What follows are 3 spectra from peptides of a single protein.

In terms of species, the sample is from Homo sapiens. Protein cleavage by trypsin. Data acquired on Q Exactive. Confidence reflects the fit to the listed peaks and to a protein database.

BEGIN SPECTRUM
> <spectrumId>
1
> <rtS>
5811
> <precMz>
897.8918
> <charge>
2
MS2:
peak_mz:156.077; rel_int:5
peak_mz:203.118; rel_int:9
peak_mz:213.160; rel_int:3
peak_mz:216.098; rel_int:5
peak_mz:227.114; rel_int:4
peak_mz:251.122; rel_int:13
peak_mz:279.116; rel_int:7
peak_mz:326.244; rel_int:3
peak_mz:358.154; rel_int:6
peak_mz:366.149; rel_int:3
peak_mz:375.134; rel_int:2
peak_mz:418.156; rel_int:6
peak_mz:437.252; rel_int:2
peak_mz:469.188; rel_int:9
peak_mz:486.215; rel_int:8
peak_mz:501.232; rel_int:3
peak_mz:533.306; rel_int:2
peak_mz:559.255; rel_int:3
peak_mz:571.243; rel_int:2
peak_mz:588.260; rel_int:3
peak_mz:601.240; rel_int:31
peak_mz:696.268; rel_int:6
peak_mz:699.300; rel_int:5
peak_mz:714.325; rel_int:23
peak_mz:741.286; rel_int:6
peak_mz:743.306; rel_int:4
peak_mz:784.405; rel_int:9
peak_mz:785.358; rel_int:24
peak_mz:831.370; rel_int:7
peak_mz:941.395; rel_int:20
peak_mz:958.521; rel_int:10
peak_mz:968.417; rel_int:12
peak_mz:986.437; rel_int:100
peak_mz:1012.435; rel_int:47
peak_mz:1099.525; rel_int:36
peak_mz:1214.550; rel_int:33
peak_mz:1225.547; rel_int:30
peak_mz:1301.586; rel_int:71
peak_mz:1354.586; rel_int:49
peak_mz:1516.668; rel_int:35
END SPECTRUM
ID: FMSQSDISNAIDQMAH
Posterior probability: 99%
Fragment annotation:
y1 156.08
internal-SQ 216.10
y2 227.11
a2 251.12
b2 279.12
y3 358.15
b3 366.15
internal-DQM 375.13
internal-SQSD 418.16
y4-NH3 469.19
y4 486.22
y5 601.24
b6 696.27
y6 714.33
y7 785.36
y9 986.44
y10 1099.53
y11 1214.55
y12 1301.59
y14 1516.67

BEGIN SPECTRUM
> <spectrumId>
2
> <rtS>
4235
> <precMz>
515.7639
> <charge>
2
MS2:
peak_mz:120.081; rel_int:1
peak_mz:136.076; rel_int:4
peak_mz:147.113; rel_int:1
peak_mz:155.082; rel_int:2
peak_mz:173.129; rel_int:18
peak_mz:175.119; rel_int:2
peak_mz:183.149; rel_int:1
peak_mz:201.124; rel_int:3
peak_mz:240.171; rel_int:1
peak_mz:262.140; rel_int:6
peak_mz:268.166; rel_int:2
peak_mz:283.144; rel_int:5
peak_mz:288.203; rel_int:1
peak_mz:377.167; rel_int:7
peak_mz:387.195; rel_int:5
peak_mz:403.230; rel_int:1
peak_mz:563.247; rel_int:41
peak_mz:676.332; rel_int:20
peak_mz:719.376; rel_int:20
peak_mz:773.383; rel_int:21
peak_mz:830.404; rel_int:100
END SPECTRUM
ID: SLGPIWDDK
Posterior probability: 99%
Fragment annotation:
y1 147.11
internal-GP 155.08
a2 173.13
b2 201.12
y2 262.14
internal-LGP 268.17
y3 377.17
y6²⁺ 387.20
y4 563.25
y5 676.33
y6 773.38
y7 830.40

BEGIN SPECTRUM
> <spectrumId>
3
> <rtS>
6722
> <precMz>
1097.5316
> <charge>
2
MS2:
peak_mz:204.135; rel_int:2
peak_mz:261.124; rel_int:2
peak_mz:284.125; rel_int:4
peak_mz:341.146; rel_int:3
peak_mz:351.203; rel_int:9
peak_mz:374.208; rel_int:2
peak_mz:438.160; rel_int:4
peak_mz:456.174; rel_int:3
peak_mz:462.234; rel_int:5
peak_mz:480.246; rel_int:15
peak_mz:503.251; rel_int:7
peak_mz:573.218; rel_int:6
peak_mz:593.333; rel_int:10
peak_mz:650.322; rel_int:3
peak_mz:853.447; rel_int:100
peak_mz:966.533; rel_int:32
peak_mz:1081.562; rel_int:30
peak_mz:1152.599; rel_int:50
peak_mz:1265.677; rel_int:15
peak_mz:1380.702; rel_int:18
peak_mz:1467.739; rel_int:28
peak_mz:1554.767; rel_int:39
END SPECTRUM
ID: ALDGPADSSDLADLPYIEFGK
Posterior probability: 99%
Fragment annotation:
y2 204.14
internal-PY 261.12
internal-PAD 284.13
internal-DGPA 341.15
y3 351.20
internal-LPY 374.21
y4-H2O 462.23
y4 480.25
internal-PYIE 503.25
internal-PADSSD 573.22
y5 593.33
internal-PYIEF 650.32
y7 853.45
y8 966.53
y9 1081.56
y10 1152.60
y11 1265.68
y12 1380.70
y13 1467.74
y14 1554.77

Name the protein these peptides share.
Collagen alpha-6(VI) chain (COL6A6, A6NMZ7).